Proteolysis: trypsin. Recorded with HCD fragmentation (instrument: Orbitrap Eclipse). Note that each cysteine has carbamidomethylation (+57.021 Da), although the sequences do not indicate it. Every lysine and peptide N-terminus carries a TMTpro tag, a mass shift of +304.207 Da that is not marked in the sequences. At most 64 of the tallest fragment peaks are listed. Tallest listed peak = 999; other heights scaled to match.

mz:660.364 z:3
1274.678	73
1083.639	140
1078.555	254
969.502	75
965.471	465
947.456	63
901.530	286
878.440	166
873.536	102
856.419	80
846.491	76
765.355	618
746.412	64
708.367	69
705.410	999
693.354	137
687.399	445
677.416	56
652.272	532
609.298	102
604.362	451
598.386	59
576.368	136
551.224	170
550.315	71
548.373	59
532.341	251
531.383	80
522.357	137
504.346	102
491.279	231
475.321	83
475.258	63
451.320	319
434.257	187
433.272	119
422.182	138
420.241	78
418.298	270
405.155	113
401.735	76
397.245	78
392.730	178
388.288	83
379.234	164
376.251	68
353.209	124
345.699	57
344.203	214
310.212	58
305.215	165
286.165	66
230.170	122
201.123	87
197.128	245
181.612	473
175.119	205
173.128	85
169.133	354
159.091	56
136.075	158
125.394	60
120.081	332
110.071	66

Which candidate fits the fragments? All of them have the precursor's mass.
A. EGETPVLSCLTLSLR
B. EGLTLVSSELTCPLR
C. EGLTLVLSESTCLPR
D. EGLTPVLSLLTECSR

Best fit: D
b and y ions with a match: 4 for A, 6 for B, 6 for C and 14 for D.

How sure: very high, 99%
Fragment matches: 175.119 = y1 +R, 422.182 = y3 +CS, 551.224 = y4 +E, 652.272 = y5 +T, 765.355 = y6 +L, 878.440 = y7 +L, 965.471 = y8 +S, 1078.555 = y9 +L, 1274.678 = y11 +PV, 434.257 = b1 +E, 491.279 = b2 +G, 604.362 = b3 +L, 705.410 = b4 +T, 901.530 = b6 +PV, 405.155 = y3-NH3, 947.456 = y8-H2O, 687.399 = b4-H2O, 1083.639 = b8-H2O, 576.368 = a3, 677.416 = a4, 873.536 = a6, 169.133 = int(PV-CO), 173.128 = int(LS-CO), 197.128 = int(PV), 201.123 = int(LS), 310.212 = int(PVL), 397.245 = int(PVLS), 305.215 = intact tag